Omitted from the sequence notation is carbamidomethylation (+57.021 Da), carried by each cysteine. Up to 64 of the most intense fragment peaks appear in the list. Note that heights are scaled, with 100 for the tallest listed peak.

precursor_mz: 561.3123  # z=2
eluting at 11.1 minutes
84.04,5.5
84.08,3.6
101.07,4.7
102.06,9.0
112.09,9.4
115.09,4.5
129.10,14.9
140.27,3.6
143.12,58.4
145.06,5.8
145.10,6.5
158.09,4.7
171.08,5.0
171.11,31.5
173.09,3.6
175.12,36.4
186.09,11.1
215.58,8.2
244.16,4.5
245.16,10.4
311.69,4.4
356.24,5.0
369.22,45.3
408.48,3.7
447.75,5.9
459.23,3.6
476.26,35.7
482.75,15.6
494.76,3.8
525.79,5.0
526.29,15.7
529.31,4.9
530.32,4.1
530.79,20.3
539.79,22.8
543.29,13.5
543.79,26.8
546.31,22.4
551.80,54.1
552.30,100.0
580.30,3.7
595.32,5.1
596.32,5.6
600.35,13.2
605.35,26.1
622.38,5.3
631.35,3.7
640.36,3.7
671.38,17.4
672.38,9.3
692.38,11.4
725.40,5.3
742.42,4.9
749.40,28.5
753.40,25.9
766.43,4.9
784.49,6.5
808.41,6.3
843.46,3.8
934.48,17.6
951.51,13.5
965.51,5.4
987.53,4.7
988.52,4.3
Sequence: AVGQGSPRPPR
Estimated probability: 99%
Other possibilities: nothing close
PTMs: none | Mass error: -0.1 ppm | Bond coverage: 7 of 10 | Taxon: Frankia alni
Peak identities: {"Q-NH3 immonium": 84.04, "Q immonium": 101.07, "R-NH3 immonium": 112.09, "a2": 143.12, "int GS": 145.06, "y1-NH3": 158.09, "b2": 171.11, "y1": 175.12, "int GQ": 186.09, "y5++": 311.69, "y3": 369.22, "y8++": 447.75, "y9++": 476.26, "y10++": 525.79, "parent-H2O++": 552.30, "y5-NH3": 605.35, "y5": 622.38, "y6-NH3": 692.38, "a8": 725.40, "y7-NH3": 749.40, "b8": 753.40, "y7": 766.43, "y9-NH3": 934.48, "y9": 951.51}

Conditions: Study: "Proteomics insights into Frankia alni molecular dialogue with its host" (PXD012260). The analysed material came from Frankia alni ACN14a. Recorded for this sample: strain: ACN14a. Protease: trypsin. The mass spectrometer used for acquisition was Q Exactive.